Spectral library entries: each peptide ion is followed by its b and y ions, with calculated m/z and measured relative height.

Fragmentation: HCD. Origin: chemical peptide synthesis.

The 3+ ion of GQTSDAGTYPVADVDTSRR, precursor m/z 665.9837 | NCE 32
- 754.379 (999) "y14^2"
- 905.932 (968) "y17^2"
- 718.860 (920) "y13^2"
- 855.408 (779) "y16^2"
- 558.294 (658) "y10^2"
- 186.087 (640) "b2"
- 811.892 (559) "y15^2"
- 639.826 (309) "y11^2"
- 175.119 (254) "y1"
- 690.349 (237) "y12^2"
- 519.300 (223) "y4"
- 733.395 (182) "y6"
- 287.135 (167) "b3"
- 367.201 (136) "y6^2"
- 1115.580 (89) "y10"
- 260.154 (58) "y4^2"

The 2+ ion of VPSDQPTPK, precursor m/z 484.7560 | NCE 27
- 435.222 (999) "y8^2"
- 772.384 (175) "y7"
- 869.436 (139) "y8"
- 244.166 (69) "y2"
- 197.128 (48) "b2"
- 685.352 (36) "y6"
- 147.113 (24) "y1"
- 570.325 (21) "y5"
- 442.266 (18) "y4"

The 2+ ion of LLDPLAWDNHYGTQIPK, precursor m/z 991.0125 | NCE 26
- 820.415 (999) "y14^2"
- 244.166 (667) "y2"
- 877.928 (269) "y15^2"
- 623.376 (214) "b6"
- 1358.649 (155) "y11"
- 1172.569 (134) "y10"
- 1057.542 (94) "y9"
- 342.202 (92) "b3"
- 1429.686 (82) "y12"
- 643.377 (79) "y6"
- 809.456 (77) "b7"
- 1737.859 (75) "b15"
- 552.339 (66) "b5"
- 806.441 (65) "y7"
- 357.250 (64) "y3"
- 812.891 (63) "b14^2"
- 869.433 (55) "b15^2"
- 439.255 (55) "b4"
- 715.347 (50) "y12^2"
- 943.500 (46) "y8"
- 227.175 (42) "b2"
- 679.828 (36) "y11^2"
- 924.483 (36) "b8"
- 1175.584 (33) "b10"
- 1338.648 (32) "b11"
- 1639.823 (17) "y14"
- 147.113 (17) "y1"
- 1624.775 (16) "b14"
- 1395.669 (13) "b12"
- 934.471 (12) "y16^2"
- 586.356 (11) "y5"

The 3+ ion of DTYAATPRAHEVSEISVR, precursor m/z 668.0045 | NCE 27
- 811.934 (999) "y15^2"
- 776.416 (835) "y14^2"
- 893.466 (474) "y16^2"
- 690.373 (450) "y12^2"
- 690.378 (450) "y6"
- 740.897 (356) "y13^2"
- 217.082 (152) "b2"
- 380.145 (131) "b3"
- 451.182 (119) "b4"
- 789.446 (76) "y7"
- 607.283 (65) "b11^2"
- 522.219 (47) "b5"
- 918.489 (42) "y8"
- 175.119 (40) "y1"
- 656.818 (39) "b12^2"
- 474.303 (37) "y4"
- 361.219 (22) "y3"
- 603.346 (22) "y5"
- 542.762 (18) "b10^2"
- 764.855 (15) "b14^2"
- 700.334 (15) "b13^2"
- 623.267 (14) "b6"
- 864.913 (12) "b16^2"
- 641.847 (12) "y11^2"
- 947.458 (11) "b9"
- 528.278 (11) "y9^2"
- 876.421 (10) "b8"

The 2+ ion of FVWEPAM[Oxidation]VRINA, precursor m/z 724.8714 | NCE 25
- 887.477 (999) "y8"
- 444.242 (273) "y8^2"
- 601.803 (244) "y10^2"
- 562.266 (226) "b4"
- 1016.519 (209) "y9"
- 1202.599 (174) "y10"
- 159.095 (156) "W immonium"
- 433.223 (153) "b3"
- 247.144 (121) "b2"
- 790.424 (34) "y7"
- 572.352 (32) "y5"
- 473.283 (27) "y4"
- 508.763 (21) "y9^2"
- 719.387 (18) "y6"
- 976.460 (14) "b8"
- 651.337 (13) "y11^2"
- 680.348 (13) "b11^2"
- 877.391 (10) "b7"
- 204.098 (10) "y2"
- 1245.645 (9) "b10"
- 659.319 (7) "b5"
- 317.182 (7) "y3"
- 1132.561 (5) "b9"

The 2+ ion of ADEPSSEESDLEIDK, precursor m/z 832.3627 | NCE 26
- 674.809 (999) "y12^2"
- 1348.611 (163) "y12"
- 187.071 (133) "b2"
- 948.452 (101) "y8"
- 262.140 (84) "y2"
- 316.114 (83) "b3"
- 819.409 (82) "y7"
- 1251.559 (82) "y11"
- 1164.527 (79) "y10"
- 375.224 (64) "y3"
- 739.331 (63) "y13^2"
- 1077.495 (62) "y9"
- 504.266 (44) "y4"
- 617.350 (29) "y5"
- 147.113 (26) "y1"
- 732.377 (22) "y6"
- 716.273 (17) "b7"
- 845.316 (14) "b8"
- 413.167 (13) "b4"
- 587.231 (12) "b6"
- 500.199 (12) "b5"
- 1289.502 (9) "b12"
- 1160.459 (6) "b11"
- 626.283 (5) "y11^2"
- 1477.654 (4) "y13"
- 1047.375 (4) "b10"
- 1402.586 (4) "b13"
- 932.348 (3) "b9"
- 582.767 (3) "y10^2"
- 1517.613 (2) "b14"
- 796.844 (2) "y14^2"

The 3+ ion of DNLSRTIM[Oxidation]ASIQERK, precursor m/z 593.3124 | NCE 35
- 230.077 (999) "b2"
- 718.388 (942) "y12^2"
- 560.315 (843) "y4"
- 774.930 (518) "y13^2"
- 673.399 (489) "y5"
- 760.431 (460) "y6"
- 831.468 (442) "y7"
- 800.426 (250) "b7"
- 147.113 (235) "y1"
- 687.342 (224) "b6"
- 303.214 (168) "y2"
- 432.257 (159) "y3"
- 380.719 (137) "y6^2"
- 674.872 (113) "y11^2"
- 337.203 (107) "y5^2"
- 474.234 (98) "b8^2"
- 978.504 (95) "y8"
- 416.238 (84) "y7^2"
- 343.161 (73) "b3"
- 586.294 (72) "b5"
- 489.755 (64) "y8^2"
- 546.298 (62) "y9^2"
- 344.175 (56) "b6^2"
- 1105.531 (51) "b10"
- 947.461 (44) "b8"
- 280.661 (41) "y4^2"
- 1018.499 (28) "b9"
- 400.717 (27) "b7^2"
- 509.753 (26) "b9^2"
- 816.412 (23) "b14^2"
- 430.193 (14) "b4"

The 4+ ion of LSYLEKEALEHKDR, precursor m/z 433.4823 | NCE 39
- 175.119 (999) "y1"
- 555.300 (709) "y4"
- 418.241 (582) "y3"
- 278.154 (504) "y4^2"
- 684.342 (445) "y5"
- 868.464 (399) "y7"
- 997.506 (344) "y8"
- 563.304 (316) "y9^2"
- 290.146 (315) "y2"
- 797.426 (255) "y6"
- 434.735 (172) "y7^2"
- 499.257 (142) "y8^2"
- 627.826 (140) "y10^2"
- 399.217 (111) "y6^2"
- 201.123 (96) "b2"
- 364.187 (92) "b3"
- 1125.601 (76) "y9"
- 342.675 (61) "y5^2"
- 456.581 (44) "y11^3"
- 510.935 (29) "y12^3"
- 1254.644 (20) "y10"
- 375.872 (18) "y9^3"
- 539.946 (14) "y13^3"
- 809.415 (9) "y13^2"
- 934.488 (8) "b8"
- 209.624 (7) "y3^2"
- 477.271 (6) "b4"

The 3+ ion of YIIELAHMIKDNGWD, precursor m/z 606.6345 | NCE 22
- 771.375 (999) "y13^2"
- 277.155 (274) "b2"
- 714.832 (143) "y12^2"
- 827.917 (92) "y14^2"
- 650.311 (45) "y11^2"
- 134.045 (31) "y1"
- 847.394 (28) "y7"
- 558.251 (26) "y9^2"
- 978.435 (22) "y8"
- 734.310 (20) "y6"
- 1115.494 (20) "y9"
- 593.769 (18) "y10^2"
- 320.124 (16) "y2"
- 390.239 (16) "b3"
- 842.929 (9) "b14^2"
- 1084.586 (9) "b9"
- 420.734 (7) "b7^2"
- 519.281 (7) "b4"
- 1186.531 (6) "y10"
- 377.146 (6) "y3"
- 749.890 (4) "b13^2"